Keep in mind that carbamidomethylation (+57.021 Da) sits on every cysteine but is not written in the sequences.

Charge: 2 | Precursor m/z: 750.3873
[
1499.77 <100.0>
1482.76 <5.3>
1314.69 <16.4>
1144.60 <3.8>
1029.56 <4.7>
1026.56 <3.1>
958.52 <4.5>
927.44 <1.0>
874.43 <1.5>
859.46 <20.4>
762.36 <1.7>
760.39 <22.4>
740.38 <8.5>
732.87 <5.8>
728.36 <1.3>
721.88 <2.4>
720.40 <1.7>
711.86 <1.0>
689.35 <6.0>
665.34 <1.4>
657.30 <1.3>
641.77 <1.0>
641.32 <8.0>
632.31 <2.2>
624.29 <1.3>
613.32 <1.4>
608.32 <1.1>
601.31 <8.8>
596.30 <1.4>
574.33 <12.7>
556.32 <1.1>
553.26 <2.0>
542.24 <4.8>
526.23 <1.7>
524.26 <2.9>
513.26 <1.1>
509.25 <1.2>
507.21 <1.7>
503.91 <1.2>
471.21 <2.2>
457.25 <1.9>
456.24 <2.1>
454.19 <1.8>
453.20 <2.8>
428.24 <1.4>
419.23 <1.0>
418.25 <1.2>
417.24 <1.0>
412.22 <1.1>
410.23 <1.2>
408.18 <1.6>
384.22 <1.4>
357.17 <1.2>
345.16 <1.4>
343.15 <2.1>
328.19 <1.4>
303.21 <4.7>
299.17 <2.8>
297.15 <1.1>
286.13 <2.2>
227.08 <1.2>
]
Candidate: GQLGDAVVADGVDKR [0.99]
Modifications: none
Theoretical neutral mass: 1498.7740 Da
Order not shown by the fragments: G11-D13, K14-R15
Ion assignments: b3 (299.17), y2 (303.21), LGDA internal (357.17), b5-18 (453.20), b5-17 (454.19), b5 (471.21), b6 (542.24), y5-18 (556.32), y5 (574.33), y12^2+ (601.31), a7 (613.32), b7-17 (624.29), b7 (641.32), y6 (689.35), y14^2+ (721.88), b8 (740.38), y7 (760.39), y8 (859.46), y9 (958.52), y10 (1029.56), y11 (1144.60), y13 (1314.69), precursor (1499.77)

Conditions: Enzyme used for proteolysis: trypsin.